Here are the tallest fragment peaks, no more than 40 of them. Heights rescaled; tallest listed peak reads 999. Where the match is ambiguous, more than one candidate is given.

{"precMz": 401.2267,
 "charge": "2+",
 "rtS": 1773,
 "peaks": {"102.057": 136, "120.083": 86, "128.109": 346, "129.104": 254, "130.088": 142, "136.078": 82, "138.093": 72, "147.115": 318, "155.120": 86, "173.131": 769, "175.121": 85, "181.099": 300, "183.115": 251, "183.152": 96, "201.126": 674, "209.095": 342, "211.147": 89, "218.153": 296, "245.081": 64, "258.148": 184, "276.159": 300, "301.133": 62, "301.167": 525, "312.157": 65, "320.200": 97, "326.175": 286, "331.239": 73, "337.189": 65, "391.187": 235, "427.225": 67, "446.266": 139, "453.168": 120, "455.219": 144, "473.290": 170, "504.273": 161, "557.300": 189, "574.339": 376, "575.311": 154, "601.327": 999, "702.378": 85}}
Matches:
  VTPLDEK (99%)
Molecular formula: C35H60N8O13
Cleavages seen: 6 of 6
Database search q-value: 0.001
Neutral mass: 800.439 Da
Fragment assignments:
| m/z | ion |
|---|---|
| 102.06 | immonium E |
| 129.10 | y1-H2O |
| 130.09 | y1-NH3 |
| 147.12 | y1 |
| 173.13 | a2 |
| 183.12 | b2-H2O |
| 183.15 | internal-PL-CO |
| 201.13 | b2 |
| 211.15 | internal-PL |
| 245.08 | internal-DE |
| 258.15 | y2-H2O |
| 276.16 | y2 |
| 301.17 | y5++ |
| 326.18 | internal-PLD |
| 391.19 | y3 |
| 427.23 | internal-TPLD |
| 455.22 | internal-PLDE |
| 504.27 | y4 |
| 601.33 | y5 |
| 702.38 | y6 |

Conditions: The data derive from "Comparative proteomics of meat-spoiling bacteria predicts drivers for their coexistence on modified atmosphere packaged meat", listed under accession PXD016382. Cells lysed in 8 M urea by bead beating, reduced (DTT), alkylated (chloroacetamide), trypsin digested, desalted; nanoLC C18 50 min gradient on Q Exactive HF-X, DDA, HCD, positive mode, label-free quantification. Experimental condition: material: bacterial cells; medium: meat simulation medium; time: exponential growth phase. Peptides were produced with trypsin as the protease. The measurements used Q Exactive HF-X as the mass spectrometer and HCD for fragmentation.